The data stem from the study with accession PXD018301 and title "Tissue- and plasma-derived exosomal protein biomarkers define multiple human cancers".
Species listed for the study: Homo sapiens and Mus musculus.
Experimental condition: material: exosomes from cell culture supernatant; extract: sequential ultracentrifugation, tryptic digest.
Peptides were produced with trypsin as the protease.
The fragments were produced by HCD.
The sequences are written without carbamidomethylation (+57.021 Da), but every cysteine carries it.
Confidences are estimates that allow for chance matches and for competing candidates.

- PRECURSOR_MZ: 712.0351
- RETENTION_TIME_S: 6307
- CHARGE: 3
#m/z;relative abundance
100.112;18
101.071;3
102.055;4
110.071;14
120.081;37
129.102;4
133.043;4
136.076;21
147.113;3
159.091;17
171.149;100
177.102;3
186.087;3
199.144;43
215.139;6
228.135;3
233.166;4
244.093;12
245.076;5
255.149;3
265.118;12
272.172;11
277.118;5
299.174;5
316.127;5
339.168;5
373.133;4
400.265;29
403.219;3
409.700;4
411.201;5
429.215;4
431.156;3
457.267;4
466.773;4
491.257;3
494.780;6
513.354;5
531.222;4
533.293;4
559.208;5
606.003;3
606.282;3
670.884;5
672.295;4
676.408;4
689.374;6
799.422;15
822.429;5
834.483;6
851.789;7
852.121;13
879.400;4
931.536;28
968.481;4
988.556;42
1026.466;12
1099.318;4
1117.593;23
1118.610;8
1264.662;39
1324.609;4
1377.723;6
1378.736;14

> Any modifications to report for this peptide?
No, nothing to report.

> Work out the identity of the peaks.
147.113 [y1+] | 400.265 [y3+] | 513.354 [y4+] | 676.408 [y5+] | 834.483 [y7+] | 931.536 [y8+] | 988.556 [y9+] | 494.780 [y9++] | 1117.593 [y10+] | 1264.662 [y11+] | 689.374 [y12++] | 968.481 [y17++] | 199.144 [b2+] | 129.102 [y1-H2O+] | 457.267 [y8-H2O++] | 171.149 [a2+] | 228.135 [internal-VAG] | 244.093 [internal-AGD] | 245.076 [internal-DE] | 265.118 [internal-TY] | 277.118 [internal-FE] | 316.127 [internal-EW] | 373.133 [internal-AGDE] | 411.201 [internal-EWL-H2O] | 429.215 [internal-EWL] | 431.156 [internal-DEW] | 102.055 [imm E] | 120.081 [imm F] | 136.076 [imm Y] | 159.091 [imm W]

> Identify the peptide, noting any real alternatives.
VVAGDEWLFEGPGTYIPRK
Estimated confidence: 99%

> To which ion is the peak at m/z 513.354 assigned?
m/z 513.354 is labelled y4+, which refers to the last 4 residues (IPRK), charge 1+.